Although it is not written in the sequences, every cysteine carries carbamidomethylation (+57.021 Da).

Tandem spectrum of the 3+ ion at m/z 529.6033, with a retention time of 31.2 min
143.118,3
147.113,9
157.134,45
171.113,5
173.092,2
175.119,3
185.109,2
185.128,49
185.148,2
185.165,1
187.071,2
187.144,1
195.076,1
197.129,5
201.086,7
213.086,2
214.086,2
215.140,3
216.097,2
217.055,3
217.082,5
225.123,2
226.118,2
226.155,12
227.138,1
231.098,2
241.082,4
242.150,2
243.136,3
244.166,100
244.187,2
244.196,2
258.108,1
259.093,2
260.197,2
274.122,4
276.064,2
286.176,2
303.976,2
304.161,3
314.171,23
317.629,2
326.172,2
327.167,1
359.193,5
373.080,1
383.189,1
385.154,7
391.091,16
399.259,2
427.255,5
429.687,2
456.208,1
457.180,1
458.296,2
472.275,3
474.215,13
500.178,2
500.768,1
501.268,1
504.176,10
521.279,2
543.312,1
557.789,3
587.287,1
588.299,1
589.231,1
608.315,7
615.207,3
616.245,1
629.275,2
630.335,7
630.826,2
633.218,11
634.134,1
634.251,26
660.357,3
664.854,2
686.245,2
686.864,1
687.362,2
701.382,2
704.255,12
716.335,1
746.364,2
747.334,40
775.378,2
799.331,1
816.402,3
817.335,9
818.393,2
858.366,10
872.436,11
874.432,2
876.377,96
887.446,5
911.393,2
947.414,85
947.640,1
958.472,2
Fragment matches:
- 147.113: y1
- 226.155: y2-18
- 227.138: y2-17
- 231.098: a2
- 241.082: b2-18
- 244.166: y2
- 259.093: b2
- 458.296: y4
- 500.768: y9(2+)
- 501.268: y9(2+) isotope
- 557.789: y10(2+)
- 608.315: y11(2+)
- 660.357: y6
- 664.854: y12(2+)
- 775.378: y7
- 872.436: y8
Best hit: EEITNKPN[Deamidated]SDTLPK
Confidence: 0.98
Other possibilities: none
Modified residues: deamidation on N8
Chemical formula: C67H111N17O27
Calculated mass: 1585.7835 Da
Error: +2.9 ppm
Explained intensity: 21%
Cleavages seen: 10 of 13
Protein match: Family with sequence similarity 114 member A1 (FAM114A1, A0A3Q1NHI6)
Location: 73-86
Neutral mass: 1585.788 Da

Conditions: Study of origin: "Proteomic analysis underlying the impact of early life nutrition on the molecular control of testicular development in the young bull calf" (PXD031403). The sample was sourced from Bos taurus. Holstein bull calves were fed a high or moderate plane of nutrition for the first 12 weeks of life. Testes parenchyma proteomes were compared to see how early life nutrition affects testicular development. Sample conditions: material: testes parenchyma. The proteins had been digested by trypsin. Setup: Q Exactive, HCD.